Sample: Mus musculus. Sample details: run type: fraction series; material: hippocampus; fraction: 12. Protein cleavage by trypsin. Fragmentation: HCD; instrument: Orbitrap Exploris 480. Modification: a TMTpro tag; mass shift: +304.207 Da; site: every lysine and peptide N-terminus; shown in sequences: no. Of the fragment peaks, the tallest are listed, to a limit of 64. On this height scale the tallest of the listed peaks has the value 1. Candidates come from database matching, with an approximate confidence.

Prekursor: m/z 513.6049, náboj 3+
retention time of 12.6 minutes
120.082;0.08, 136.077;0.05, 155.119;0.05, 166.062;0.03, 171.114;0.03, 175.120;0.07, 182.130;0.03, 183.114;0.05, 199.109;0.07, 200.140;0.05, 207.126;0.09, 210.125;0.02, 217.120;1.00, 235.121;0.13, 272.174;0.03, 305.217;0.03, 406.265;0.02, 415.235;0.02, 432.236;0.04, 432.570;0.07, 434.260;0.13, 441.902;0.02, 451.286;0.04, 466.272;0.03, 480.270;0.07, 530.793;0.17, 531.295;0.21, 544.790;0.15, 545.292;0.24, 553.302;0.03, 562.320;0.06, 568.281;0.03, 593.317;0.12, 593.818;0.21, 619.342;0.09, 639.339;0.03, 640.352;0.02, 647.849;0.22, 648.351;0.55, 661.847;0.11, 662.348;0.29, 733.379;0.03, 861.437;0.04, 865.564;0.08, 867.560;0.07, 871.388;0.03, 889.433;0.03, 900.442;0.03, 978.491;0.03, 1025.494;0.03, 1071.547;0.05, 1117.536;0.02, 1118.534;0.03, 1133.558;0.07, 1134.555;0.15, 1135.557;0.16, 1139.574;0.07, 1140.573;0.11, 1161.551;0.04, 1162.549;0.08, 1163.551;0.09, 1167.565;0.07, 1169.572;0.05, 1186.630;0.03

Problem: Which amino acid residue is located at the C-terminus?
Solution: T = threonine.

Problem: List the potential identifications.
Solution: {"EQGPSREPHPT": "almost certain, 99%"}

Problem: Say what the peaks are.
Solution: 217.120 is y2; 434.260 is b1; 562.320 is b2; 619.342 is b3; 480.270 is b6 2+; 544.790 is b7 2+; 593.317 is b8 2+; 661.847 is b9 2+; 199.109 is y2-H2O; 545.292 is b2-NH3; 1071.547 is b7-NH3; 406.265 is a1; 305.217 is whole tag

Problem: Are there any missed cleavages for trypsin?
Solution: Total missed: 1 (after R6).

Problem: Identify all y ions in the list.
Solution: y2.

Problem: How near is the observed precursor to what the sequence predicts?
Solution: theoretical_mz=513.6009; error=+7.7 ppm.